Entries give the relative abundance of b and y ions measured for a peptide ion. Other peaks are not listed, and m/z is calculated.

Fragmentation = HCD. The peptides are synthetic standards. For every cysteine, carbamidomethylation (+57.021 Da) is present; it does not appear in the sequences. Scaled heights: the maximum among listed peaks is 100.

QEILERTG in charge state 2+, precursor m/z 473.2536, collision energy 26
177.09	4	y2
258.11	19	b2
288.16	9	y5(2+)
333.19	29	y3
344.70	13	y6(2+)
371.19	8	b3
462.23	74	y4
575.31	100	y5
688.40	68	y6
817.44	11	y7

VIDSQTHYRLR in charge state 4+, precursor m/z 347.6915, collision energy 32
175.12	40	y1
213.16	3	b2
222.66	2	y3(2+)
248.81	2	y5(3+)
288.20	11	y2
304.19	14	y4(2+)
354.19	2	y8(3+)
372.72	29	y5(2+)
423.24	56	y6(2+)
444.30	2	y3
487.27	33	y7(2+)
530.79	100	y8(2+)
588.30	98	y9(2+)
607.37	8	y4
744.43	4	y5
845.47	3	y6

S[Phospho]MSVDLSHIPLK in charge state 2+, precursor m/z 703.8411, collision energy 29
147.11	20	y1
260.20	8	y2
299.05	13	b2
357.25	100	y3
386.08	9	b3
404.26	2	y7(2+)
461.77	4	y8(2+)
470.33	12	y4
511.31	5	y9(2+)
554.82	25	y10(2+)
600.17	2	b5
607.39	7	y5
620.34	6	y11(2+)
694.42	21	y6
807.51	14	y7
922.54	50	y8
937.35	4	b8
1021.60	19	y9
1050.43	12	b9
1108.64	16	y10
1260.57	2	b11